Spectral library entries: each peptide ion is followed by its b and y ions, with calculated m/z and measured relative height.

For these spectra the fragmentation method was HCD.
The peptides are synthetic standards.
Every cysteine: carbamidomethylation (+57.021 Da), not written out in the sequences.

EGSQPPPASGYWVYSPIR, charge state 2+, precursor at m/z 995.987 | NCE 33
175.119	8	y1
187.071	5	b2
385.256	7	y3
402.162	2	b4
472.288	6	y4
499.215	3	b5
635.351	9	y5
698.356	13	y12²⁺
734.420	10	y6
746.883	100	y13²⁺
795.409	52	y14²⁺
851.389	2	b9
920.499	10	y7
1083.562	5	y8
1140.584	15	y9
1227.616	17	y10
1298.653	8	y11
1395.706	43	y12
1492.758	54	y13
1519.685	3	b14
1589.811	44	y14

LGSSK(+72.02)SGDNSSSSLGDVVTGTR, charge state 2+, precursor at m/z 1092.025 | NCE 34
175.119	68	y1
258.145	17	b3
804.421	79	y8
1004.537	45	y10
1091.569	69	y11
1092.480	100	b11
1178.601	44	y12
1265.633	44	y13

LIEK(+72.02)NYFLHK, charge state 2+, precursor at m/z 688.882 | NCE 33
147.113	57	y1
227.175	47	b2
284.172	43	y2
356.218	4	b3
397.256	21	y3
511.277	8	y7²⁺
544.324	21	y4
556.334	4	b4
575.798	13	y8²⁺
707.388	20	y5
821.430	45	y6
833.440	4	b6
980.509	4	b7
1021.547	34	y7
1150.589	100	y8
1263.673	10	y9

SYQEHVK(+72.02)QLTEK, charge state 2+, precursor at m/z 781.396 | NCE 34
147.113	62	y1
251.103	40	b2
276.155	49	y2
377.203	78	y3
379.161	31	b3
472.727	8	b7²⁺
490.287	40	y4
508.204	18	b4
527.798	37	y8²⁺
536.757	19	b8²⁺
592.320	11	y9²⁺
593.299	7	b9²⁺
618.346	34	y5
643.822	7	b10²⁺
645.263	67	b5
656.349	21	y10²⁺
737.880	13	y11²⁺
744.331	79	b6
818.462	100	y6
917.530	71	y7
944.447	70	b7
1054.589	92	y8
1072.506	56	b8
1183.632	51	y9
1185.590	37	b9
1286.638	11	b10
1311.690	18	y10
1415.680	11	b11

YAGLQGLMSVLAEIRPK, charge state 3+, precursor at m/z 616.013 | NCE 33
147.113	3	y1
235.108	47	b2
244.166	12	y2
292.129	43	b3
357.219	4	y6²⁺
400.267	18	y3
405.213	4	b4
413.761	5	y7²⁺
506.811	2	y9²⁺
513.351	44	y4
533.272	5	b5
572.331	4	y10²⁺
590.293	5	b6
628.873	3	y11²⁺
642.393	42	y5
657.384	11	y12²⁺
703.377	8	b7
713.430	100	y6
721.413	9	y13²⁺
777.955	2	y14²⁺
806.466	10	y15²⁺
826.515	98	y7
834.418	3	b8
841.985	4	y16²⁺
921.450	3	b9
925.583	28	y8
1012.615	63	y9
1143.655	60	y10
1256.740	9	y11
1313.761	26	y12
1441.820	4	y13

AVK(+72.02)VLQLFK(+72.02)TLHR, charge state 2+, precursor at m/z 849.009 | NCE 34
171.113	8	b2
175.119	33	y1
312.178	13	y2
371.229	100	b3
425.262	5	y3
470.297	25	b4
526.310	20	y4
583.381	8	b5
614.364	4	y9²⁺
663.898	4	y10²⁺
726.426	17	y5
763.956	4	y11²⁺
824.524	4	b7
873.494	48	y6
986.578	49	y7
1114.637	70	y8
1227.721	95	y9
1326.789	50	y10
1526.905	10	y11

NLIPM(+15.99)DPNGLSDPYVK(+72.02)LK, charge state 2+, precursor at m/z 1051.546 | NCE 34
147.113	24	y1
228.134	100	b2
260.197	20	y2
341.218	55	b3
460.313	44	y3
559.381	18	y4
819.497	82	y6
934.524	10	y7
1021.556	16	y8
1402.758	27	y12

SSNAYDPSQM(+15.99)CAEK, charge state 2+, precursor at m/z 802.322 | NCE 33
147.113	19	y1
175.071	11	b2
276.155	8	y2
289.114	67	b3
347.193	11	y3
360.151	100	b4
523.215	12	b5
638.242	10	b6
758.806	6	y13²⁺

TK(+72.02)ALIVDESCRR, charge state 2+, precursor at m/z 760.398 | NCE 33
175.119	80	y1
302.171	53	b2
373.208	100	b3
486.292	54	b4
599.376	14	b5
698.445	6	b6
813.472	8	b7